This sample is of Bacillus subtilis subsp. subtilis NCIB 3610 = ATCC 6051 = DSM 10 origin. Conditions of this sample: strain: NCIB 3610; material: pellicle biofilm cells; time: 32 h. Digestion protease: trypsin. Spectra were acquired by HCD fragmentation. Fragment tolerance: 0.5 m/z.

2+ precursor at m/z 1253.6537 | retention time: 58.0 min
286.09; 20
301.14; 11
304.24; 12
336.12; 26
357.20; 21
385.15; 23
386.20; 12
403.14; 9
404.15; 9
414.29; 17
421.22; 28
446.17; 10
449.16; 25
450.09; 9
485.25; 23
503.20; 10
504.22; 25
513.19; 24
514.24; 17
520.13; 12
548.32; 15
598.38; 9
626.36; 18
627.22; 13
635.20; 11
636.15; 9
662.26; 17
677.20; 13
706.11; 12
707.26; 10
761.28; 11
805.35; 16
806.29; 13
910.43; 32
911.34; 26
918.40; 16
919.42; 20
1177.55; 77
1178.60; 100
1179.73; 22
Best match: KGDIVIGNLSWQEFSAVSESALR 90%
Elemental formula: C111H176N30O36
Calculated monoisotopic mass: 2505.2864 Da
Mass error: +2.6 ppm
Intensity explained: 49%
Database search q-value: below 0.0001
Source protein: Putative NADP-dependent oxidoreductase YfmJ (yfmJ, O34812)
Species: Bacillus subtilis
Neutral mass: 2505.293 Da
Residues the ladder does not order: K1-D3, G7-L9, S10-F14, S15-A16, S18-E19, S20-R23
Fragment annotation: 1178.60: y11-NH3, 1177.55: y11-H2O, 910.43: b9, 513.19: b5, 485.25: a5, 1179.73: y11-NH3 13C, 919.42: y9, 626.36: b6, 662.26: y6, 414.29: b4, 761.28: y7, 301.14: b3, 446.17: y4, 598.38: y11^2 or a6